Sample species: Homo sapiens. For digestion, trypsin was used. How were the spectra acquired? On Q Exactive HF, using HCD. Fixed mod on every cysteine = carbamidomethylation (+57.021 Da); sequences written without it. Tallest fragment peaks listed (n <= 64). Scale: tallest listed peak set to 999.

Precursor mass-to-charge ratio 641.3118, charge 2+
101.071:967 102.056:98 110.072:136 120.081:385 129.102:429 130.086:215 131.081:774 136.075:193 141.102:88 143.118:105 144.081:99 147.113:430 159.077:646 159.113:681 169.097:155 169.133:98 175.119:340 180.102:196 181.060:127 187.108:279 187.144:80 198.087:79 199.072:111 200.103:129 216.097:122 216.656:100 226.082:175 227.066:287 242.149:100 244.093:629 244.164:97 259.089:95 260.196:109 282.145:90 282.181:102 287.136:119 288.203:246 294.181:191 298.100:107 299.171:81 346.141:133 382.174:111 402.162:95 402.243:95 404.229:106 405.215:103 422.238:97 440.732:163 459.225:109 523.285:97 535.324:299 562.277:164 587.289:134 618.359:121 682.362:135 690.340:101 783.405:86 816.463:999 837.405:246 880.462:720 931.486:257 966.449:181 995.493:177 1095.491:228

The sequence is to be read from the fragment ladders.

For the precursor at m/z 641.3118 in charge state 2+, the neutral mass is 1280.609 Da.

y fragments, read from the C-terminus, starting with one water and one proton (19.018):
y1 147.113: +128.095 = K
y2 294.181: +147.068 = F
y3 422.238: +128.057 = Q
y4 535.324: +113.086 = L/I
y5 682.362: +147.038 = M(+15.99)
y6 783.405: +101.043 = T
y7 880.462: +97.057 = P
y8 995.493: +115.031 = D
Subtracting the last y ion from MH+: 286.12 = a gap of unknown composition

b ions: N-terminus first, starting mass one proton (1.007):
b2 159.077: +158.070 = a gap that may be A + S, or G + T (this step gives no order)
b3 287.136: +128.059 = Q
b4 402.162: +115.026 = D

The steps fix [158.070 Da]QDPTM[+15.9949]LQFK, where a mass stands for residues that they leave open. Read L as L or I.

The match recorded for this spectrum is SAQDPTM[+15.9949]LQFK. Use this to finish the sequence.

Gap 158.070 -> SA (158.069)
The whole peptide comes to 1280.607 Da, against 1280.609 measured.

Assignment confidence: 99%
Matched peaks:
mz,ion
101.071,immonium Q
120.081,immonium F
129.102,y1-H2O
130.086,y1-NH3
131.081,a2
147.113,y1
159.077,b2
287.136,b3
294.181,y2
346.141,internal PTM[+15.9949]
402.162,b4
404.229,y3-H2O
405.215,y3-NH3
422.238,y3
440.732,y7++
459.225,internal PTM[+15.9949]L
535.324,y4
562.277,y9++
587.289,internal PTM[+15.9949]LQ
618.359,y5-CH4SO
682.362,y5
783.405,y6
816.463,y7-CH4SO
880.462,y7
931.486,y8-CH4SO
995.493,y8
Probable co-eluting peptide: SVEEFQCLNR, 2+, precursor 641.30. Ions: y1 175.119, b2 187.108, y3 402.243, y5 690.340, y6 837.405, y7 966.449, y8 1095.491